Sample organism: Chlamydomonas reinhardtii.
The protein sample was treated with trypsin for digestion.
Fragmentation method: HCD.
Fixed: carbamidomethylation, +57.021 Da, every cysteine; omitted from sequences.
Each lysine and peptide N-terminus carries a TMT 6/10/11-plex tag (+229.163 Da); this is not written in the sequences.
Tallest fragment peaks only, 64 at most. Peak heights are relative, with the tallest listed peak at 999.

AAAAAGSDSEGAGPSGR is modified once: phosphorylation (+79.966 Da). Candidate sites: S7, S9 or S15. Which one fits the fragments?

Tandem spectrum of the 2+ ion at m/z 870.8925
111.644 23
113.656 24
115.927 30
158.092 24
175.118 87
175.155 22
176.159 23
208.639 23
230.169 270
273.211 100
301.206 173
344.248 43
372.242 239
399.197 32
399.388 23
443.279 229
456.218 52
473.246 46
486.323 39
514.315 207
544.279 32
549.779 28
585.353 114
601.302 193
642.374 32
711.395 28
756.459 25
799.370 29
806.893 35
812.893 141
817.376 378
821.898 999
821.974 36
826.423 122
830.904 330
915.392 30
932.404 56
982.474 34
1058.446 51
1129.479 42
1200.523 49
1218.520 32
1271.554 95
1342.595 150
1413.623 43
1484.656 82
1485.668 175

The position is S7, as in AAAAAGS(ph)DSEGAGPSGR. Evidence: y9 at 817.376 and y10 at 932.404. Fits S7. Does not fit S9. The assignment to S7 agrees with y7 at 601.302, y9 at 817.376 and y10 at 932.404, while the assignment to S15 does not.

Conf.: very strong, 99%
Identified fragments:
y1-NH3	158.092
y1	175.118
intact tag	230.169
a1	273.211
b1	301.206
a2	344.248
b2	372.242
y4-NH3	399.197
b3	443.279
y5-NH3	456.218
y5	473.246
a4	486.323
b4	514.315
y6	544.279
b5	585.353
y7	601.302
b6	642.374
b7-H3PO4	711.395
y9-H2O	799.370
y9	817.376
precursor-H3PO4(2+)	821.898
b8-H3PO4	826.423
y10	932.404
y12-H3PO4	1058.446
y13-H3PO4	1129.479
y14-H3PO4	1200.523
y15-H3PO4	1271.554
y16-H3PO4	1342.595